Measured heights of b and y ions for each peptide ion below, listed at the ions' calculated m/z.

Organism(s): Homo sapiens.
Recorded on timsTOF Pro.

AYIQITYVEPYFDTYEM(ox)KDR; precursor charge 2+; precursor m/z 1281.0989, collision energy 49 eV
476.250  100 b4
565.276  69 y4
589.334  75 b5
690.382  35 b6
952.514  21 b8
1081.556  15 b9
1480.641  30 y11

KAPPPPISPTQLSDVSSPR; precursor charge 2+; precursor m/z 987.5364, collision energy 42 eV
297.192  12 b3
394.245  28 b4
446.236  27 y4
545.304  13 y5
588.350  40 b6
701.434  12 b7
747.363  39 y7
788.466  47 b8
860.447  64 y8
988.506  100 y9
1186.606  66 y11
1273.638  13 y12
1429.769  11 b14
1580.828  51 y15

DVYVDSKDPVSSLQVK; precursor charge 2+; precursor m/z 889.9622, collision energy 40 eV
215.103  100 b2
246.181  37 y2
374.240  54 y3
378.166  69 b3
477.234  48 b4
574.356  31 y5
592.261  68 b5
661.388  57 y6
679.293  47 b6
857.509  54 y8
922.415  23 b8
972.536  32 y9
1019.468  16 b9
1100.631  8 y10
1187.663  28 y11
1302.690  50 y12

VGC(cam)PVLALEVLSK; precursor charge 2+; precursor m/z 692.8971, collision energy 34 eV
317.128  100 b3
347.229  60 y3
414.181  53 b4
446.297  47 y4
513.249  44 b5
575.340  64 y5
626.333  9 b6
688.424  27 y6
759.461  35 y7
872.545  82 y8
939.497  63 b9
971.614  26 y9
1068.666  64 y10

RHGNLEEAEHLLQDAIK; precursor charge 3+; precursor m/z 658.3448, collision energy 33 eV
260.197  37 y2
294.167  34 b2
331.234  44 y3
446.261  57 y4
454.223  58 b8^2
465.232  56 b4
469.277  57 y8^2
574.320  43 y5
578.316  48 b5
587.273  100 b10^2
633.838  69 y11^2
643.815  48 b11^2
687.404  67 y6
700.357  62 b12^2
707.358  59 b6
800.488  62 y7
821.900  41 b14^2
836.401  18 b7
857.419  72 b15^2
907.438  48 b8
908.963  76 y16^2
913.961  22 b16^2
937.547  48 y8
1036.481  37 b9

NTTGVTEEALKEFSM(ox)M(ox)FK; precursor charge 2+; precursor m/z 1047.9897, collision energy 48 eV
317.146  64 b3
374.167  44 b4
441.217  32 y3
473.235  58 b5
574.283  67 b6
588.252  10 y4
675.284  37 y5
703.326  8 b7
822.352  21 y6
832.368  42 b8
903.405  25 b9
951.395  20 y7
1016.490  100 b10
1079.490  44 y8
1144.584  32 b11
1273.627  9 b12

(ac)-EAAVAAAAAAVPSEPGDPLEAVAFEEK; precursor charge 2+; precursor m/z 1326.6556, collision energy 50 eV
276.155  38 y2
314.135  14 b3
413.203  33 b4
484.240  33 b5
552.266  12 y4
555.277  47 b6
623.304  21 y5
626.314  39 b7
697.352  50 b8
768.389  66 b9
793.409  28 y7
839.426  100 b10
922.452  19 y8
938.494  26 b11
1132.589  14 y10
1401.690  18 y13
1617.764  13 y15

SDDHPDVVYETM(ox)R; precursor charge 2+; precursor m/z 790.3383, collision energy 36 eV
423.202  18 y3
455.152  100 b4
552.205  53 b5
552.245  29 y4
667.232  36 b6
715.308  25 y5
766.300  28 b7
814.376  15 y6
865.369  24 b8
913.445  45 y7
1028.432  24 b9
1028.472  23 y8
1125.525  28 y9

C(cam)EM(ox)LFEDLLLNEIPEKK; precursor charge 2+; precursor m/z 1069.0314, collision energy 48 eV
275.208  100 y2
501.303  64 y4
550.200  14 b4
697.268  76 b5
941.338  11 b7
1054.422  23 b8
1083.641  29 y9
1311.752  23 y11

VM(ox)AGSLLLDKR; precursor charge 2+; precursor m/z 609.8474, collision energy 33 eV
247.111  39 b2
303.214  60 y2
318.148  33 b3
375.170  19 b4
418.241  15 y3
462.202  19 b5
531.325  37 y4
575.286  25 b6
644.409  52 y5
688.370  11 b7
757.493  33 y6
801.454  25 b8
844.525  49 y7
901.547  100 y8
972.584  53 y9
1119.619  34 y10

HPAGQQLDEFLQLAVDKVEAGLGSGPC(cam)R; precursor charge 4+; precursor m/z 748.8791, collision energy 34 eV
235.119  73 b2
310.151  59 b6^2
335.150  61 y2
424.206  92 b8^2
432.202  63 y3
488.728  77 b9^2
489.224  88 y4
491.236  100 b5
562.262  68 b10^2
576.256  51 y5
618.804  47 b11^2
619.295  21 b6
633.277  79 y6
673.330  52 y13^2
682.833  67 b12^2
722.864  67 y14^2
732.379  24 b7
739.375  51 b13^2
746.361  22 y7
758.383  70 y15^2
814.925  63 y16^2
824.428  85 b15^2
874.420  39 y9
878.954  37 y17^2
935.496  60 y18^2
976.448  36 b9
1003.463  28 y10
1009.030  49 y19^2
1095.563  11 b20^2
1102.531  25 y11
1123.517  46 b10
1364.659  60 b12

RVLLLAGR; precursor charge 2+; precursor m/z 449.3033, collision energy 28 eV
256.177  51 b2
303.178  59 y3
369.261  22 b3
416.262  34 y4
482.345  56 b4
529.346  55 y5
595.429  39 b5
642.430  100 y6
666.466  26 b6
723.488  56 b7
741.498  45 y7

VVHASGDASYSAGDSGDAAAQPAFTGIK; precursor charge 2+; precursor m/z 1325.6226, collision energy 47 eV
336.203  27 b3
407.240  84 b4
418.266  80 y4
666.321  38 b7
733.424  81 y7
737.358  100 b8
932.520  80 y9
1074.485  69 b11
1317.571  80 b14
1333.675  45 y14

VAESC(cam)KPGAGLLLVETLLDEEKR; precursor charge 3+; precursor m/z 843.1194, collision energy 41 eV
300.155  20 b3
303.214  24 y2
387.187  16 b4
432.257  16 y3
450.716  17 b9^2
451.751  61 y7^2
479.227  26 b10^2
502.275  25 y8^2
535.769  69 b11^2
547.218  14 b5
561.299  39 y4
566.796  53 y9^2
592.311  66 b12^2
616.330  85 y10^2
648.853  56 b13^2
672.872  22 y11^2
675.313  11 b6
676.326  29 y5
698.387  38 b14^2
729.414  20 y12^2
762.908  30 b15^2
772.366  12 b7
789.410  100 y6
814.467  25 y14^2
829.387  11 b8
849.985  34 y15^2
900.424  21 b9
902.494  26 y7
926.516  9 b18^2
927.023  36 y17^2
957.446  22 b10
984.030  27 b19^2
991.070  20 y18^2
1003.542  59 y8
1070.530  38 b11
1071.085  16 y19^2
1114.601  9 y20^2
1132.584  30 y9
1179.123  25 y21^2
1183.614  20 b12
1214.641  9 y22^2
1231.653  38 y10
1296.698  4 b13
1344.737  19 y11